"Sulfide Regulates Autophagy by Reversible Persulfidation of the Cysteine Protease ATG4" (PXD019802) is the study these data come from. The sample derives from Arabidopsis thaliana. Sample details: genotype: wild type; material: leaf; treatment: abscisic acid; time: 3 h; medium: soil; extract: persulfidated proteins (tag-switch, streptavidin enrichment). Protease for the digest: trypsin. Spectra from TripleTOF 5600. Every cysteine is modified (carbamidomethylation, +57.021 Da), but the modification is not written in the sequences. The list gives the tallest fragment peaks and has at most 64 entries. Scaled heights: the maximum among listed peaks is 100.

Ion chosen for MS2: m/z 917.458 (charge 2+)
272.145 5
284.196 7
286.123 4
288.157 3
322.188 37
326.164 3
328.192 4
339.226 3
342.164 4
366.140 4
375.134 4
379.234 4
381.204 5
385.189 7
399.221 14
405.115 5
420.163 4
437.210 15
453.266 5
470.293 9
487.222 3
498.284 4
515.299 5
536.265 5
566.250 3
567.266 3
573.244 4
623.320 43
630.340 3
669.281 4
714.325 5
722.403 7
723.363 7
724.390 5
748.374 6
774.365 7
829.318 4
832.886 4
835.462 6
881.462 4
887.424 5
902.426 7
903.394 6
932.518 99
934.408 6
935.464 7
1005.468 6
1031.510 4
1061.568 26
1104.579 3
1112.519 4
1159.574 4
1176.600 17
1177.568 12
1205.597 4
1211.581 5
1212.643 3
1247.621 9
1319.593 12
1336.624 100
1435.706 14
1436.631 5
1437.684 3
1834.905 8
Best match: GILDVCDEPLVSVDFR
How sure: 99%
Other possibilities: nothing close
Chemical formula: C80H128N20O27S | Monoisotopic mass: 1832.8979 Da | Explained intensity: 64% | Bond coverage: 11 of 15 | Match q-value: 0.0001 | Stretches of unproven order: G1-L3, S12-V13, F15-R16
Fragment assignments: 1336.624 y11; 932.518 y8; 623.320 y5; 322.188 y2; 1061.568 y9; 1176.600 y10; 437.210 y3; 1435.706 y12; 399.221 b4; 1319.593 y11-NH3; 470.293 a5; 284.196 b3; 835.462 y7; 1211.581 b11; 498.284 b5; 1112.519 b10; 375.134 int DVC; 1159.574 y10-NH3